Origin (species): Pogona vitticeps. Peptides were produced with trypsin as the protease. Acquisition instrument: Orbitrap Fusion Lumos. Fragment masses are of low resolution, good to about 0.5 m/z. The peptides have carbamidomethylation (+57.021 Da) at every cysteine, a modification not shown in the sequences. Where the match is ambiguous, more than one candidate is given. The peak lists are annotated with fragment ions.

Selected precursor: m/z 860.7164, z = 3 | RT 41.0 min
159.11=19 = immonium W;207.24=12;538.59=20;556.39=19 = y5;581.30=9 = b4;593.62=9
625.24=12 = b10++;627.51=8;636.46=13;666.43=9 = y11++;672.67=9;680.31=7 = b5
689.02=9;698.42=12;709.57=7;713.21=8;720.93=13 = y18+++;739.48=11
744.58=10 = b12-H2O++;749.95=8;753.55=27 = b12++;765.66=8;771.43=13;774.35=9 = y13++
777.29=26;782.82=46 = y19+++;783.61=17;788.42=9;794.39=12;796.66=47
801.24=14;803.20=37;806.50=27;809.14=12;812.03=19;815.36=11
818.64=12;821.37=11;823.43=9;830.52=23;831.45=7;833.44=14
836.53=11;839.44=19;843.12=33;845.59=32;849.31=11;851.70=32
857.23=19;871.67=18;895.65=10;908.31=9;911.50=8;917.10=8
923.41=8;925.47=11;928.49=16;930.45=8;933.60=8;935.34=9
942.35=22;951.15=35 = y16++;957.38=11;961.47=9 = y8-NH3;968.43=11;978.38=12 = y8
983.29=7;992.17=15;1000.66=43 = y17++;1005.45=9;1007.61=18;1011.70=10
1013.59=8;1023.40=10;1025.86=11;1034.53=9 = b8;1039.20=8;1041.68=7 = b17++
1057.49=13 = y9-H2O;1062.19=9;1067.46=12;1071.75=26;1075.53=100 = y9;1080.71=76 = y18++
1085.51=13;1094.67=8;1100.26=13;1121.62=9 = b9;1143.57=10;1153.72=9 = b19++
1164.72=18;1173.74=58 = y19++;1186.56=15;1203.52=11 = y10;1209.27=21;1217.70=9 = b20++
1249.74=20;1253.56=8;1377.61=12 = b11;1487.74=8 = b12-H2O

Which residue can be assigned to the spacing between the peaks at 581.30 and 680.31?
The distance between the peaks is 99.01, which fits the residue mass of valine (V), 99.07.

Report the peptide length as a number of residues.
It has 21 residues.

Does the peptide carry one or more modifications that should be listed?
No, none.

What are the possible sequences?
YAWCVCGHSQKQPFCDGSHKK, probability 0.99